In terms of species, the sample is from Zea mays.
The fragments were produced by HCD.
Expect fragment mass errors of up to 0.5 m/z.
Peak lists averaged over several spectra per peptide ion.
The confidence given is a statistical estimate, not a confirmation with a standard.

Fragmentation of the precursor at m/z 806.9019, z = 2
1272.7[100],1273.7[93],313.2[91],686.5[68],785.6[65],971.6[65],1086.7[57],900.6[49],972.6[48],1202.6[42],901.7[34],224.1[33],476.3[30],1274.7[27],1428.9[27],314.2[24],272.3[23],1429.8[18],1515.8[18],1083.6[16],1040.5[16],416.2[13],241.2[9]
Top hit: PSGVADDADVLPPGFR
Confidence: near certain, 99%
Mods: none
Chemical formula: C71H109N19O24
Calculated mass: 1611.7893 Da
Matched intensity: 84%
Stretches of unproven order: G3-V4, A5-D6, P13-R16
Identified fragments:
476.3 y4
686.5 y6 +LP
785.6 y7 +V
900.6 y8 +D
971.6 y9 +A
1086.7 y10 +D
1272.7 y12 +AD
1428.9 y14 +GV
1515.8 y15 +S
1040.5 b11
224.1 b3-H2O
313.2 a4
901.7 y8 M+1
972.6 y9 M+1
1273.7 y12 M+1
1429.8 y14 M+1